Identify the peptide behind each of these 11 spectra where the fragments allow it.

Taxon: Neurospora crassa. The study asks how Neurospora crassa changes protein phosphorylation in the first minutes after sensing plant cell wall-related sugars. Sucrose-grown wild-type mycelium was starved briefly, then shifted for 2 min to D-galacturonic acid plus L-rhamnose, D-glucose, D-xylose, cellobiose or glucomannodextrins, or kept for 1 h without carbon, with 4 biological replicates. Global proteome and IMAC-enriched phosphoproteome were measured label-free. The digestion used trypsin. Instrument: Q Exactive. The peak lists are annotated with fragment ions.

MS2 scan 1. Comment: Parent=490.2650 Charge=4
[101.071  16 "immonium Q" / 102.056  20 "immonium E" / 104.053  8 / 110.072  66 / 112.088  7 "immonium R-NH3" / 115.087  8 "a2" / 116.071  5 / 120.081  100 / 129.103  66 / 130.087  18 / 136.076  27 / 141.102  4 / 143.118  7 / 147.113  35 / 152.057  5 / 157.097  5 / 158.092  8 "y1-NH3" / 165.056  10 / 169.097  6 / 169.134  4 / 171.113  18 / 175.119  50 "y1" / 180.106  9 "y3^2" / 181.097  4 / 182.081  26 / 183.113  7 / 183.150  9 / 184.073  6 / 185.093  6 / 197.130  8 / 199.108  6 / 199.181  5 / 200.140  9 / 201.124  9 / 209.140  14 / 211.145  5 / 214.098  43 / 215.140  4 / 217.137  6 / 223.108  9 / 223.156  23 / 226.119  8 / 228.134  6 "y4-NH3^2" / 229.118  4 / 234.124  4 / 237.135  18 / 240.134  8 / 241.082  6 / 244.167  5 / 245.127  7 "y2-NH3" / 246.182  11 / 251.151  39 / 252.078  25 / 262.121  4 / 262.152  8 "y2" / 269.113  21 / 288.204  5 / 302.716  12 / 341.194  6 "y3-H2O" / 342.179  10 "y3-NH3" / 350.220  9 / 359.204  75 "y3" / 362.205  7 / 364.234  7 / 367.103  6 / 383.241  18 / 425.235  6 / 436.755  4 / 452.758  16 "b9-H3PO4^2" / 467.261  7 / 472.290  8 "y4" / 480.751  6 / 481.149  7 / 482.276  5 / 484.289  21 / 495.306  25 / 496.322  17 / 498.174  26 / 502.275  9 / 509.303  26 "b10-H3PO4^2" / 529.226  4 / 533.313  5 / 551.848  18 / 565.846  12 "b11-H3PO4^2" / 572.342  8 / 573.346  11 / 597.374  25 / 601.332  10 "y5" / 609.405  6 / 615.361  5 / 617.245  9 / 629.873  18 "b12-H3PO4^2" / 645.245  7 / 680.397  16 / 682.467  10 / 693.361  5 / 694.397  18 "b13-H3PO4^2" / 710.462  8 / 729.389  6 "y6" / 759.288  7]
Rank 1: AASRPRPVS[Phospho]LIQEIPSR at M+1
Estimated confidence: uncertain, 55%
Other candidates: AAS[Phospho]RPRPVSLIQEIPSR at M+1 (uncertain, 40%)
Same sequence; the site is what is uncertain.

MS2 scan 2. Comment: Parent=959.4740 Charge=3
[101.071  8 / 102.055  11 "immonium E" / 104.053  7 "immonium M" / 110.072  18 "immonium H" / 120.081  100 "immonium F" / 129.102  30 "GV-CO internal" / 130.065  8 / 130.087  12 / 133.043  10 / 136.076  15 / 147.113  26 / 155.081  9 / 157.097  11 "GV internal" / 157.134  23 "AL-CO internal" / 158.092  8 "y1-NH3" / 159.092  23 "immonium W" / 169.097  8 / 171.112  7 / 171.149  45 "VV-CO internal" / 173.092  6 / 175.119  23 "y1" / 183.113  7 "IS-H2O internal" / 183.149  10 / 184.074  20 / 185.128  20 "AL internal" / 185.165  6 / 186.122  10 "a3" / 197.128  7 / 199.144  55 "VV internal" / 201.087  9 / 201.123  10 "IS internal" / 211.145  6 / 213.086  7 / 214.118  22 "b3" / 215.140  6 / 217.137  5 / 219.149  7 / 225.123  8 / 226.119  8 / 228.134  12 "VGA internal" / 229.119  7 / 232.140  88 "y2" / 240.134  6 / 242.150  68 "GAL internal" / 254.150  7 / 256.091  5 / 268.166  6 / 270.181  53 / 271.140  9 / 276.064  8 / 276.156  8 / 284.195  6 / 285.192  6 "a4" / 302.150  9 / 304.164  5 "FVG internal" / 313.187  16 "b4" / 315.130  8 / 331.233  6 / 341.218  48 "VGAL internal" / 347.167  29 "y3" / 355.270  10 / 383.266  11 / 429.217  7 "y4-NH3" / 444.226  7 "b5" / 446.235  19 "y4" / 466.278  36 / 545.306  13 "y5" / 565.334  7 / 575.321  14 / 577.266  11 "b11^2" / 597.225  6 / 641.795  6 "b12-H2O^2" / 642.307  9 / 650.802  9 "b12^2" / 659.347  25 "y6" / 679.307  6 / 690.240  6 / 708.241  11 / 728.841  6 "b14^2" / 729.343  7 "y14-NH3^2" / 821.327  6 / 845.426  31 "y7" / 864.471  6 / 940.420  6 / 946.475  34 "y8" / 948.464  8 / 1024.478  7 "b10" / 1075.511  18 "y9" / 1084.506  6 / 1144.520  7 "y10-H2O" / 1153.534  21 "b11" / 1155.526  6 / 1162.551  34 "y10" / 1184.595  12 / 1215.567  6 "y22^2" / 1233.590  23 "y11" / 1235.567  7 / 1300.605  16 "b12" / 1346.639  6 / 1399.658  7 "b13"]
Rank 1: GGVVMISHNEEFVGALASETWNVVDGR at M+3
Estimated confidence: secure, 99%
Other candidates: none found

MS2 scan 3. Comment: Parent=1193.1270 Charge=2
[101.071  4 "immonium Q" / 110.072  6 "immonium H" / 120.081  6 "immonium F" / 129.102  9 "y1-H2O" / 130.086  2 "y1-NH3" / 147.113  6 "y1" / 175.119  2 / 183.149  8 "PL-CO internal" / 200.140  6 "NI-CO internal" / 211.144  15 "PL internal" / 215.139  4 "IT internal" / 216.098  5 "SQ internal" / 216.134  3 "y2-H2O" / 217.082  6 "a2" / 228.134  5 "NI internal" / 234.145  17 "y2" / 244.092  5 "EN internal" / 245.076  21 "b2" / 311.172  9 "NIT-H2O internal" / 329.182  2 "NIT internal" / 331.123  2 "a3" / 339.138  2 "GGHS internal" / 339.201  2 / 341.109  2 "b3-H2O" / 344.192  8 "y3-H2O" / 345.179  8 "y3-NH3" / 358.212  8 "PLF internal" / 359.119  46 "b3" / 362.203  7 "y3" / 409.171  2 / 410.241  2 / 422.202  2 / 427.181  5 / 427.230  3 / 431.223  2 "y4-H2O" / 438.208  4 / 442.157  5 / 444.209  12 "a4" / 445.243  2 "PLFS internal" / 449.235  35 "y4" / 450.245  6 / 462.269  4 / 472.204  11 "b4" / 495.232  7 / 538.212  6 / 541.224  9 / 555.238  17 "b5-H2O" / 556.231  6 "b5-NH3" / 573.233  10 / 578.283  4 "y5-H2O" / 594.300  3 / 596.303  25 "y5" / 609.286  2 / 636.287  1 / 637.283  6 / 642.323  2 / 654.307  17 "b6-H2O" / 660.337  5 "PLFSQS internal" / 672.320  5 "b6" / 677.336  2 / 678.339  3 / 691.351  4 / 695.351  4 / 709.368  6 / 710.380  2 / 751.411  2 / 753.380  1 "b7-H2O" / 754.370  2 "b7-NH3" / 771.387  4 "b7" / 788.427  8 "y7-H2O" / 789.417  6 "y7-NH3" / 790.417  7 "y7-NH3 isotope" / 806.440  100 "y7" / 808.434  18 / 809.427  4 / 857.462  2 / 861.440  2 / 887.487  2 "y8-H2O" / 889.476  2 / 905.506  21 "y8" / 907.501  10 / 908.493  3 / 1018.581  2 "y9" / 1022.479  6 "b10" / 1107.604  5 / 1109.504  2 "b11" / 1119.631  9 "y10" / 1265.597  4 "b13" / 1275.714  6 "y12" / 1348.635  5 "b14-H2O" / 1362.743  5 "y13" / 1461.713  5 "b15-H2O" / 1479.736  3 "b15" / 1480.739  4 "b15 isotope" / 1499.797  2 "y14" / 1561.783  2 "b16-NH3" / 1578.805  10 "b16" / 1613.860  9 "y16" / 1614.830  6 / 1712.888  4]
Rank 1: DENITVVGGHSGVTIVPLFSQSK at M+1
Estimated confidence: secure, 99%
Other candidates: none found

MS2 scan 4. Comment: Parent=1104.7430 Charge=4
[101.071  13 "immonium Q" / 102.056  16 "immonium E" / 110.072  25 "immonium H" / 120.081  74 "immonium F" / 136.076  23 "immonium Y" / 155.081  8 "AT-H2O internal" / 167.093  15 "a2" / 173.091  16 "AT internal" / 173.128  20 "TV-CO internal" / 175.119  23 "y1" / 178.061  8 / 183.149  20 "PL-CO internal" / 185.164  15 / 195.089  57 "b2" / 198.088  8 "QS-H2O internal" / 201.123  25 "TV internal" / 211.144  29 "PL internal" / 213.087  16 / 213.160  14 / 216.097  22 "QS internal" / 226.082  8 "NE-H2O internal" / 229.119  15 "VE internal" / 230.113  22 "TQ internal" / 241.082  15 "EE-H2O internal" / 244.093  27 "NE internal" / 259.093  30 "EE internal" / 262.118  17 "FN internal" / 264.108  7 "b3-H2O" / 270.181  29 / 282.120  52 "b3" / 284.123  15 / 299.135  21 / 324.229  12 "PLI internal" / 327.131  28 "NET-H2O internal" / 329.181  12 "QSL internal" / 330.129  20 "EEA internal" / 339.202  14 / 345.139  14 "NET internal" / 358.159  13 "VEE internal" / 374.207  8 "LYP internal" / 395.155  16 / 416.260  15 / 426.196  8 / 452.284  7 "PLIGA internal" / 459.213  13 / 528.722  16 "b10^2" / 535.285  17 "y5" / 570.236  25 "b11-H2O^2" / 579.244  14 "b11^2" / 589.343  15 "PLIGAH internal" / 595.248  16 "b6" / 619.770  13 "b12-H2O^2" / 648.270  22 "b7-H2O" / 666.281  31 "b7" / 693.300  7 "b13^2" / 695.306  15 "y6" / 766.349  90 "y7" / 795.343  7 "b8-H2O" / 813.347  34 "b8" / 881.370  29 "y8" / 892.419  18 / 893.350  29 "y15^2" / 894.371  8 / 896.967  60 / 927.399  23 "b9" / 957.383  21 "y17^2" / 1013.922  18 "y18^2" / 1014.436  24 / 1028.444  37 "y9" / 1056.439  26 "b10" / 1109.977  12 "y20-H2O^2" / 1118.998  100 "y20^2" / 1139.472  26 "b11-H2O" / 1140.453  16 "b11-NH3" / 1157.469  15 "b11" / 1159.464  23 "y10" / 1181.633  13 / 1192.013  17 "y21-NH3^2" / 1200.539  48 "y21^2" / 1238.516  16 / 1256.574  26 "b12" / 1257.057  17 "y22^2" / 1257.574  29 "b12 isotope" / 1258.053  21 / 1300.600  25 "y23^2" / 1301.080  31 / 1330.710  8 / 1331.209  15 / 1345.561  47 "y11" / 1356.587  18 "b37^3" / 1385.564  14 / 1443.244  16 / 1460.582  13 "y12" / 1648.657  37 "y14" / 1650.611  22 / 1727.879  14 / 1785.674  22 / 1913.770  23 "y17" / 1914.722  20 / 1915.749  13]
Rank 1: GHSPSEAFNETVEEATQSLYPLIGAHGMDWMFDAC[Carbamidomethyl]STTAR at M+2
Estimated confidence: probable, 95%
Other candidates: GHSPSEAFNETVEEATQ[Deamidated]SLYPLIGAHGMDWMFDAC[Carbamidomethyl]STTAR at M+1 (outside chance, 5%)
The 1 Da shift has two readings: isotope or deamidation.

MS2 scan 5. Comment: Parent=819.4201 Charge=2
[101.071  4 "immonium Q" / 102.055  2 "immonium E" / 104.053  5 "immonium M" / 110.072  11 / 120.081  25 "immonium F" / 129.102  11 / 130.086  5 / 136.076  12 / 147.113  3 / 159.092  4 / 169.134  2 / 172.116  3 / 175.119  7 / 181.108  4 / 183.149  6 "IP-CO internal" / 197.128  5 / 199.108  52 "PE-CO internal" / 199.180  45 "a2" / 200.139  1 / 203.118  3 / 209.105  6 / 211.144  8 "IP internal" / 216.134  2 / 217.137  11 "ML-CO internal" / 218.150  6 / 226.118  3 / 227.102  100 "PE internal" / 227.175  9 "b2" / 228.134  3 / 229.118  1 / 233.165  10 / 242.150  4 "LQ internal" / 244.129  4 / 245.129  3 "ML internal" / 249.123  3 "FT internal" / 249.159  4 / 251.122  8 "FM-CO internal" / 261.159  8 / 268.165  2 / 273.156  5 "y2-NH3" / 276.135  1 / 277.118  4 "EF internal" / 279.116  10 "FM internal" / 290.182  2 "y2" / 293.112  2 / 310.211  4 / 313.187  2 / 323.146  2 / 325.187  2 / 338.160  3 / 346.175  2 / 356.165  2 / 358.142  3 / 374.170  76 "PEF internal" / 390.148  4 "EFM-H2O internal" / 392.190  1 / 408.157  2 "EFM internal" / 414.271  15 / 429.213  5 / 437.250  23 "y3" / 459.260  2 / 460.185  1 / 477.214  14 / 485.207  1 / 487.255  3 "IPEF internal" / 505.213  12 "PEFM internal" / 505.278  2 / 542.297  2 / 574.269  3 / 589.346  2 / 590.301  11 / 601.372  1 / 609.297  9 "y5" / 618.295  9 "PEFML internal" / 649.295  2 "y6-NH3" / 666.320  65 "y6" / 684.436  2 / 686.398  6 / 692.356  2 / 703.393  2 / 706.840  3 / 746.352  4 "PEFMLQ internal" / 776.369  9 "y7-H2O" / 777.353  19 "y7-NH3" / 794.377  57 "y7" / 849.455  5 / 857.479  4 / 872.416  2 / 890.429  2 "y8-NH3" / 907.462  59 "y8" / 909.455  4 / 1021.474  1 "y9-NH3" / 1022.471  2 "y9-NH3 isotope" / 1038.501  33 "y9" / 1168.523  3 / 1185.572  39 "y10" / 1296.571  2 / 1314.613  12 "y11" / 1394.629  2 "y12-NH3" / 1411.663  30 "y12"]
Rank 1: IIPEFMLQGGDFTR[Methyl]
Estimated confidence: uncertain, 50%
Other candidates: none found

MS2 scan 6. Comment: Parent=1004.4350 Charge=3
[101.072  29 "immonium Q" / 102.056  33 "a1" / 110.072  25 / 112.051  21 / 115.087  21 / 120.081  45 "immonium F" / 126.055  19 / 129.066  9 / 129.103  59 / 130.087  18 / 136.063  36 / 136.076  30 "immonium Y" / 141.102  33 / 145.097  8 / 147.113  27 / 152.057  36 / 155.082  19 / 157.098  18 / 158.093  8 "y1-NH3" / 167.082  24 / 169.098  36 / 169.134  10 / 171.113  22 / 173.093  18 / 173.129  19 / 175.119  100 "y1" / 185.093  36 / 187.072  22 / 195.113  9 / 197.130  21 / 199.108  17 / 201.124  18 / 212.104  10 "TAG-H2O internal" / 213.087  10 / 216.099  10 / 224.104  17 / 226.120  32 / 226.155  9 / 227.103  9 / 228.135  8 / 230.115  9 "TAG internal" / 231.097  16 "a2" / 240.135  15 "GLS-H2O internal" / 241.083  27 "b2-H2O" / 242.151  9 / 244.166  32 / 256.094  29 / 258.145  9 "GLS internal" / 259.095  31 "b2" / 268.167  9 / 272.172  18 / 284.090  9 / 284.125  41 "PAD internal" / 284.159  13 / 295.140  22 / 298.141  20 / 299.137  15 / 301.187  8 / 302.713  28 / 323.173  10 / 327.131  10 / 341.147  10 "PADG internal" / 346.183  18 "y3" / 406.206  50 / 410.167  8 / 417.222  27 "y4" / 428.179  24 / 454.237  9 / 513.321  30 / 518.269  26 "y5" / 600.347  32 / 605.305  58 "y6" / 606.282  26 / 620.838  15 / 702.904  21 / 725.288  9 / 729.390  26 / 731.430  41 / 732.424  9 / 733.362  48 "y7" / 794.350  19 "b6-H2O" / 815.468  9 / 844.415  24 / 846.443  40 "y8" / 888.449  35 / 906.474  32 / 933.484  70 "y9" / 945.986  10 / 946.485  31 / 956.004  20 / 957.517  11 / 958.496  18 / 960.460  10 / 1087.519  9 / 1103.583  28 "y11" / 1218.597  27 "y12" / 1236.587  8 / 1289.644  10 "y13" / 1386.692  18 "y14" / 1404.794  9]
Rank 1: EEYRFSGGS[Phospho]GPSSDSPADGLSLQSTAGNR at M+2
Estimated confidence: uncertain, 40%
Other candidates: EEYRFS[Phospho]GGSGPSSDSPADGLSLQSTAGNR at M+2 (outside chance, 30%); EEYRFSGGSGPSSDS[Phospho]PADGLSLQSTAGNR at M+2 (outside chance, 5%)
Same sequence; the site is what is uncertain.

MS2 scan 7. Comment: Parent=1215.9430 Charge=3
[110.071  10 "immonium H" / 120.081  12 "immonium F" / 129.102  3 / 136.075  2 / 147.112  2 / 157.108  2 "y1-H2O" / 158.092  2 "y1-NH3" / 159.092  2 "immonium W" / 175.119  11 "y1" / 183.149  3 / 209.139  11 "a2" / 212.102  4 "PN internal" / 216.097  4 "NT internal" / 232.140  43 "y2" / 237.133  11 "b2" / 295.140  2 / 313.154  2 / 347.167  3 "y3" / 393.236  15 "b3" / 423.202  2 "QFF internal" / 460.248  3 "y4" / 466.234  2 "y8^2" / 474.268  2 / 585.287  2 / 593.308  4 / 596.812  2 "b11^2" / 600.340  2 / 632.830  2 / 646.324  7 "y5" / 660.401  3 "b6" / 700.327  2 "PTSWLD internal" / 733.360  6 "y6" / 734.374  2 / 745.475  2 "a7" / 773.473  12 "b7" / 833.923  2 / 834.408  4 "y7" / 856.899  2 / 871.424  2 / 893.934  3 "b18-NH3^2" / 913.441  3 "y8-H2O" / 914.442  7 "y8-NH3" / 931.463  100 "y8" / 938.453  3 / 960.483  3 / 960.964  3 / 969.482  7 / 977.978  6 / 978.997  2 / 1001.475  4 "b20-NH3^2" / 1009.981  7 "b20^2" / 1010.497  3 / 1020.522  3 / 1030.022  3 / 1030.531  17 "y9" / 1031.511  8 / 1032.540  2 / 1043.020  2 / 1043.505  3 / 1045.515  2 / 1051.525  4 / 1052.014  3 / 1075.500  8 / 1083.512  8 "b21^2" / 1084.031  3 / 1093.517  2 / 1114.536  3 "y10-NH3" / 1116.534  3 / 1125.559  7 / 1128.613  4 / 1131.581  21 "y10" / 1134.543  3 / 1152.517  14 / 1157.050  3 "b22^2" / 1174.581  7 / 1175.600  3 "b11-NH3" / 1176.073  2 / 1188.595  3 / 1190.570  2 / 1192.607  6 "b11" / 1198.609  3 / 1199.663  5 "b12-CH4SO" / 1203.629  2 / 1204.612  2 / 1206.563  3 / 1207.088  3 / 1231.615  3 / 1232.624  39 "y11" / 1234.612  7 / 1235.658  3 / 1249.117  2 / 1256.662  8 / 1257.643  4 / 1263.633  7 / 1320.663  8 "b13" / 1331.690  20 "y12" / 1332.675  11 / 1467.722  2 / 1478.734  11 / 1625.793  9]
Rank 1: HVRPGLLSM[Oxidation]ANAGPNTNGSQFFVTTVPTSWLDGR at M+2
Estimated confidence: probable, 85%
Other candidates: HVRPGLLSM[Oxidation]ANAGPNTN[Deamidated]GSQFFVTTVPTSWLDGR at M+1 (outside chance, 10%)
The 1 Da shift has two readings: isotope or deamidation.

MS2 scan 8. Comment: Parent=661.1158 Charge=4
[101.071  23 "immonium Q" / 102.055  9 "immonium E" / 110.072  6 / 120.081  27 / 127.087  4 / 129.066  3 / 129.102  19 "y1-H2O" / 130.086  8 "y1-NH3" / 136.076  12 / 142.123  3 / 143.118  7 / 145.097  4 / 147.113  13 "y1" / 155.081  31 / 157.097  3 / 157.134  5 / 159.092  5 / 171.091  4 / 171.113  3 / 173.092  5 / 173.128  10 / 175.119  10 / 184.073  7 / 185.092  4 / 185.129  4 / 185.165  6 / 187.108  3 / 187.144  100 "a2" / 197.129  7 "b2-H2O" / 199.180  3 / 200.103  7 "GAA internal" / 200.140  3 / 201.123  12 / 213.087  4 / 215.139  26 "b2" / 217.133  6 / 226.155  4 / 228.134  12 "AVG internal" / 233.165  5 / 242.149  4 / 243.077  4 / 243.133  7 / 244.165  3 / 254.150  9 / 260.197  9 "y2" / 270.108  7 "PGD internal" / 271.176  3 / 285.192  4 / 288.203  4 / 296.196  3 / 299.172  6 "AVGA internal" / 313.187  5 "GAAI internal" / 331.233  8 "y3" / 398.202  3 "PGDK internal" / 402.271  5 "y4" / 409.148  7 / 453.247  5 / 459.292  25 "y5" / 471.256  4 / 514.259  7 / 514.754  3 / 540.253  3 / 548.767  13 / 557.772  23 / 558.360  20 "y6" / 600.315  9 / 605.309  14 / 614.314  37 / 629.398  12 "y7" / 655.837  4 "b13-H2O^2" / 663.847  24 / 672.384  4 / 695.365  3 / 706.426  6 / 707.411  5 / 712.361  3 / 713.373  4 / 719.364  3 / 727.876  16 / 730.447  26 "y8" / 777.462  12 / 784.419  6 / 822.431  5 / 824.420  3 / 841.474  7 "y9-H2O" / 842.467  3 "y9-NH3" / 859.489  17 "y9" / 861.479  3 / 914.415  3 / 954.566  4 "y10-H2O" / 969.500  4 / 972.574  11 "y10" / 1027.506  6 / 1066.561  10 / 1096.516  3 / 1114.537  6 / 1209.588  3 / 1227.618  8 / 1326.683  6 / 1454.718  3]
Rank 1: TIPGDKKGESDISIVQLETAVGAAIK at M+1
Estimated confidence: probable, 85%
Other candidates: none found

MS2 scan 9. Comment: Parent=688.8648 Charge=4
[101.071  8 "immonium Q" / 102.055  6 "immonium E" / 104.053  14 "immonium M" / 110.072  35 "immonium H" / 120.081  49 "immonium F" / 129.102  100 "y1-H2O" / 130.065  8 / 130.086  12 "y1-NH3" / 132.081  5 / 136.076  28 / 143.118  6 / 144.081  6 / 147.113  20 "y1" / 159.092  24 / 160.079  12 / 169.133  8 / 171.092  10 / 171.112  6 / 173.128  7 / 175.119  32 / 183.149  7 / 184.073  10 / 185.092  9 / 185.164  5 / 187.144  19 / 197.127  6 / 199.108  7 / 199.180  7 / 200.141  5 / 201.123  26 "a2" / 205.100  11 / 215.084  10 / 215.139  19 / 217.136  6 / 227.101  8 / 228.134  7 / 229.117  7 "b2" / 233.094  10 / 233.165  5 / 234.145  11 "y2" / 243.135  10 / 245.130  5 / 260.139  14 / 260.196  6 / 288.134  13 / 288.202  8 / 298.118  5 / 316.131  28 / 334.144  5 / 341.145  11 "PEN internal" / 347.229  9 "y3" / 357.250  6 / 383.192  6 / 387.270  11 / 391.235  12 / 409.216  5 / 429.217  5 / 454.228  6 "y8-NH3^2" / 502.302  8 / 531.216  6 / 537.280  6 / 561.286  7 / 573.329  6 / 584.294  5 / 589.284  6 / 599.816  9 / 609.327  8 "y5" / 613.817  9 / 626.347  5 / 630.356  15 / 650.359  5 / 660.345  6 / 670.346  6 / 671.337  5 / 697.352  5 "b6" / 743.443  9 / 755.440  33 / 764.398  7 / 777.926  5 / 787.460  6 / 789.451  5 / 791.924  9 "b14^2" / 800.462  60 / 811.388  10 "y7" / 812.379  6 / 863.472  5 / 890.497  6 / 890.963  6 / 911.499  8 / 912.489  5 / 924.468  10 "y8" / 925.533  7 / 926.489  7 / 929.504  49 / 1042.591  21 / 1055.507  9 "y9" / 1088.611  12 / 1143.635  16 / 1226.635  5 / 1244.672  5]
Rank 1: DLKPENILLHQSGHIMLSDFDLSK at M+2
Estimated confidence: probable, 90%
Other candidates: none found

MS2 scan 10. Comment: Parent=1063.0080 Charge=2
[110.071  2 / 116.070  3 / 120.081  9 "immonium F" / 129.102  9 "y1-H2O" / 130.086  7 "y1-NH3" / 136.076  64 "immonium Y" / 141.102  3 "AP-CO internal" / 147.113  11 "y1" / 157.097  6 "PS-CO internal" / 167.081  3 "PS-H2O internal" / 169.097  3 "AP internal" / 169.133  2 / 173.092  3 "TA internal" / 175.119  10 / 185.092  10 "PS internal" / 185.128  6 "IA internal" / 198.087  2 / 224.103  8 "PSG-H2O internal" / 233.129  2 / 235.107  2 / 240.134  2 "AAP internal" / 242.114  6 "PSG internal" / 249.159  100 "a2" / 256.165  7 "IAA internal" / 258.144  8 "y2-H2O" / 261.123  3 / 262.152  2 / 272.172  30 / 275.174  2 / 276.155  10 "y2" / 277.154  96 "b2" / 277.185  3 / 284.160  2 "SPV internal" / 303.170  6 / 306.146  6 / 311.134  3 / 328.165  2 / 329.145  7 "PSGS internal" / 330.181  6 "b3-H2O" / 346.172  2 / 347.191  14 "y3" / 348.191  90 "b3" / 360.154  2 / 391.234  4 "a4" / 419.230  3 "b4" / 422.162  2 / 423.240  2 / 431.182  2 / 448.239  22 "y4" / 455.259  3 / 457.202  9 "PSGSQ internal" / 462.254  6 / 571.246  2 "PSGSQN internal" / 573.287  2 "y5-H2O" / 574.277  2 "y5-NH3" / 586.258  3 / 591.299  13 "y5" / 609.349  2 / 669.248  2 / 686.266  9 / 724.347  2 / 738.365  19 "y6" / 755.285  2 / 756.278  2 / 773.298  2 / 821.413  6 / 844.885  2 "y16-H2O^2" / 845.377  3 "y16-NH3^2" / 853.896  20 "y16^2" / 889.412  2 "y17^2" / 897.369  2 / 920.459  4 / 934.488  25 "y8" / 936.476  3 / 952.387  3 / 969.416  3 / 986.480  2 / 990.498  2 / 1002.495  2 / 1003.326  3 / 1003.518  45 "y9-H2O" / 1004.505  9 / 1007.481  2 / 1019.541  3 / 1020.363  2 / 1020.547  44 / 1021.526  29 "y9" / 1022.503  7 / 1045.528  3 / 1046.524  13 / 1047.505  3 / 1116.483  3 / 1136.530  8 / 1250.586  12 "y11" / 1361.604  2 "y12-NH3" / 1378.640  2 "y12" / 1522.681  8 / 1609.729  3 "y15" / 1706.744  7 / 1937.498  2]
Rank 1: YIAAPSGSQNDSPVFE[Methyl]TAEK
Estimated confidence: probable, 90%
Other candidates: none found

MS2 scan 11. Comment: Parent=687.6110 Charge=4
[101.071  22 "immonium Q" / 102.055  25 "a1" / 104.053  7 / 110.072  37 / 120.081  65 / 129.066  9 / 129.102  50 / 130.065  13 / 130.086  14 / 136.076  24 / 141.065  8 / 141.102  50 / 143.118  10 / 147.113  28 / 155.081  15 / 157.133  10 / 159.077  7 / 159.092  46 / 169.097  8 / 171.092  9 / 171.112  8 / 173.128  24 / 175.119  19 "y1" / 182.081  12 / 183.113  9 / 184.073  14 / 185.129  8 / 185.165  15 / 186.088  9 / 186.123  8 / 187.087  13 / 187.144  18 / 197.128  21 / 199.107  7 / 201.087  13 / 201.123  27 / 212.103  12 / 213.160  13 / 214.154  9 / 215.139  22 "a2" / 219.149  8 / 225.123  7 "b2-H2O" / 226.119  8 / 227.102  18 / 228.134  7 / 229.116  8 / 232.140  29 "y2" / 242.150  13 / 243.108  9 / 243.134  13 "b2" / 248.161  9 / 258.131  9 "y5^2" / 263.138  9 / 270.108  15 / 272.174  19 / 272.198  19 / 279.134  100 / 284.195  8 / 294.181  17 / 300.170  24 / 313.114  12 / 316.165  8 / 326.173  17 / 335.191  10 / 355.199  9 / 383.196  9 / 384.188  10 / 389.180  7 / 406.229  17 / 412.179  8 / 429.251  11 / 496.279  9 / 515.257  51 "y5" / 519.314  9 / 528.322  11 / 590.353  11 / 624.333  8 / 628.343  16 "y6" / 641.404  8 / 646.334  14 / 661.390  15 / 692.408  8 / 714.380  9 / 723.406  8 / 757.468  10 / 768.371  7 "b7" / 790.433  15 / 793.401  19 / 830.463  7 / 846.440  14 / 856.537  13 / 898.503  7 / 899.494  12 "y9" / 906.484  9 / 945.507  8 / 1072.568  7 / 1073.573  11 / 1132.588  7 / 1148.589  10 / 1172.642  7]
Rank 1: EIEAPEVVPGDILQVEEGTIIPADGR at M+1
Estimated confidence: probable, 90%
Other candidates: none found